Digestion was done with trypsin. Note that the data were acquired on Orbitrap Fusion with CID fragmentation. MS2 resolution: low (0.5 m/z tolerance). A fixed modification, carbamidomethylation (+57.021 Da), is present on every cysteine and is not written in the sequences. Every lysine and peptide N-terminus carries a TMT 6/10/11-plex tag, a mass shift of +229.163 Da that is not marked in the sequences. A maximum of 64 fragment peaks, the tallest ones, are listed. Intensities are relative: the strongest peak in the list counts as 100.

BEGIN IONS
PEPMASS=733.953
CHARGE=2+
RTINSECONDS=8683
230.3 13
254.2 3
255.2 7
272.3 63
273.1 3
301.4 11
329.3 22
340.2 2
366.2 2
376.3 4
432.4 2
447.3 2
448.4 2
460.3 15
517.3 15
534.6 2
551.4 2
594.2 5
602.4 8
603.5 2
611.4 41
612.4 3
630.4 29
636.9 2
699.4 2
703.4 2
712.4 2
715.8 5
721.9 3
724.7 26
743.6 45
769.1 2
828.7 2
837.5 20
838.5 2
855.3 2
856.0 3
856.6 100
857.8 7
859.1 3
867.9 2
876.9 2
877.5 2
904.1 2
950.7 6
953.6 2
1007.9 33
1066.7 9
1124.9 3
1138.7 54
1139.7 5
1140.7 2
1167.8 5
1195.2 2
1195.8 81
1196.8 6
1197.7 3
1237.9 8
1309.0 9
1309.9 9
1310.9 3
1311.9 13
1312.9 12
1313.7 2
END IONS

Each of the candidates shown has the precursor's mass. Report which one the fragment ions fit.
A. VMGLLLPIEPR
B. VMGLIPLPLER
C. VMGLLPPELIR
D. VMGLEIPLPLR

Answer A: VMGLLLPIEPR. The counts of b and y ions that match are 16 for A, 11 for B, 11 for C and 8 for D.

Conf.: 0.99
Ions assigned: 254.2 y2-H2O, 255.2 y2-NH3, 272.3 y2, 301.4 a1, 329.3 b1, 432.4 a2, 460.3 b2, 517.3 b3, 602.4 a4, 611.4 y5, 630.4 b4, 743.6 b5, 828.7 a6, 837.5 y7, 856.6 b6, 950.7 y8, 953.6 b7, 1007.9 y9, 1066.7 b8, 1138.7 y10, 1139.7 y10+i, 1167.8 a9, 1195.8 b9, 1196.8 b9+i